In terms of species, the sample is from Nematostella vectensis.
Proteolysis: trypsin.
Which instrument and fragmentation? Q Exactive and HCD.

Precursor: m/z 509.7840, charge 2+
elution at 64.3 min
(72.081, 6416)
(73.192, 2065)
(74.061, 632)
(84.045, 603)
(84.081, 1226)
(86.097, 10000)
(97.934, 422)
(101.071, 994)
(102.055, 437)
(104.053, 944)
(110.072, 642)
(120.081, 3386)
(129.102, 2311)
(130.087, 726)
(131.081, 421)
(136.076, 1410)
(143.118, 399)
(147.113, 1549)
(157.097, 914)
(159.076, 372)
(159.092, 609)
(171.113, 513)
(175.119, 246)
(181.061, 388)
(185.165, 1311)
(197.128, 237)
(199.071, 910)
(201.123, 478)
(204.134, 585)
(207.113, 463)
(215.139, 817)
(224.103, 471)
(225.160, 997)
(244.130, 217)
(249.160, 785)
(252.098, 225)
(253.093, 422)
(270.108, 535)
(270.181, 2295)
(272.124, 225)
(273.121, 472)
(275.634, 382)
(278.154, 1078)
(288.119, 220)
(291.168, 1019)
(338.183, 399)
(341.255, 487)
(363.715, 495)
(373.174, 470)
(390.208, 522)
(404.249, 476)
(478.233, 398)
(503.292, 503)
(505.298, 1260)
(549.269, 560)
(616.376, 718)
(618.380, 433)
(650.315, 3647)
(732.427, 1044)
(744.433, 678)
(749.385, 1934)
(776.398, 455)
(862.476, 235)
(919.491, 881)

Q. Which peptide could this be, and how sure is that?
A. VGLVTAAEMK
Estimated confidence: very strong

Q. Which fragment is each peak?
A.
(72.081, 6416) imm V
(73.192, 2065) ?
(74.061, 632) imm T
(84.045, 603) imm E-H2O
(84.081, 1226) imm K-NH3
(86.097, 10000) imm L/I
(97.934, 422) ?
(101.071, 994) ?
(102.055, 437) imm E
(104.053, 944) imm M
(110.072, 642) ?
(120.081, 3386) ?
(129.102, 2311) a2+
(130.087, 726) y1-NH3+
(131.081, 421) ?
(136.076, 1410) ?
(143.118, 399) GL-CO internal
(147.113, 1549) y1+
(157.097, 914) b2+
(159.076, 372) ?
(159.092, 609) ?
(171.113, 513) GL internal
(175.119, 246) ?
(181.061, 388) ?
(185.165, 1311) ?
(197.128, 237) ?
(199.071, 910) ?
(201.123, 478) VT internal
(204.134, 585) ?
(207.113, 463) ?
(215.139, 817) ?
(224.103, 471) ?
(225.160, 997) ?
(244.130, 217) TAA internal
(249.160, 785) ?
(252.098, 225) ?
(253.093, 422) ?
(270.108, 535) ?
(270.181, 2295) b3+
(272.124, 225) AAE internal
(273.121, 472) ?
(275.634, 382) ?
(278.154, 1078) y2+
(288.119, 220) ?
(291.168, 1019) ?
(338.183, 399) ?
(341.255, 487) ?
(363.715, 495) ?
(373.174, 470) TAAE internal
(390.208, 522) ?
(404.249, 476) ?
(478.233, 398) y4+
(503.292, 503) ?
(505.298, 1260) ?
(549.269, 560) y5+
(616.376, 718) ?
(618.380, 433) ?
(650.315, 3647) y6+
(732.427, 1044) ?
(744.433, 678) ?
(749.385, 1934) y7+
(776.398, 455) ?
(862.476, 235) y8+
(919.491, 881) y9+

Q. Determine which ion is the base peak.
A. The ion at m/z 86.097 is imm L/I, corresponding to the immonium ion of leucine or isoleucine.